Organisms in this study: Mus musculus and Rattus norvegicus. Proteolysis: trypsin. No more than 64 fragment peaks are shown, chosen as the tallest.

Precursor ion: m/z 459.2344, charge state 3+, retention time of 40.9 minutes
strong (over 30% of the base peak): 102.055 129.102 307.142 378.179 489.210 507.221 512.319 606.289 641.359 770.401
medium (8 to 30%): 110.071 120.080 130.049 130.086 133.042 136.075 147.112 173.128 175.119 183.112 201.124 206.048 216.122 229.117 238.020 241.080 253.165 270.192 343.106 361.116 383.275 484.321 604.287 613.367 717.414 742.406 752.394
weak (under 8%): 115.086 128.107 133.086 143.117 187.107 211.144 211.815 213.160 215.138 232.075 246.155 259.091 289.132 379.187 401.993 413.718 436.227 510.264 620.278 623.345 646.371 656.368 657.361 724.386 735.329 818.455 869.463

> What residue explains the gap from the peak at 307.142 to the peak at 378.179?
The gap is 71.037, which matches alanine (A), residue mass 71.037.

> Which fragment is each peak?
147.11 (y1+ +K); 307.14 (y2+ +C[Carbamidomethyl]); 378.18 (y3+ +A); 507.22 (y4+ +E); 606.29 (y5+ +V); 735.33 (y6+ +E); 270.19 (b2+ +LR); 383.28 (b3+ +I); 512.32 (b4+ +E); 641.36 (b5+ +E); 770.40 (b6+ +E); 869.46 (b7+ +V); 129.10 (y1-H2O+); 130.09 (y1-NH3+); 289.13 (y2-H2O+); 489.21 (y4-H2O+); 253.17 (b2-NH3+); 623.35 (b5-H2O+); 752.39 (b6-H2O+); 484.32 (a4+); 613.37 (a5+); 742.41 (a6+); 201.12 (int EV-CO); 229.12 (int EV); 232.08 (int AC[Carbamidomethyl]); 241.08 (int EE-H2O); 259.09 (int EE); 343.11 (int EAC[Carbamidomethyl]-H2O); 361.12 (int EAC[Carbamidomethyl]); 102.06 (Imm-E); 133.04 (Imm-C(cam)); 379.19 (y3+ 13C)

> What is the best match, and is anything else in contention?
LRIEEEVEAC[Carbamidomethyl]K
Estimated confidence: 0.99

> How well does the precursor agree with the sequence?
The mass error is 0.0 ppm, as the calculated m/z is 459.2344.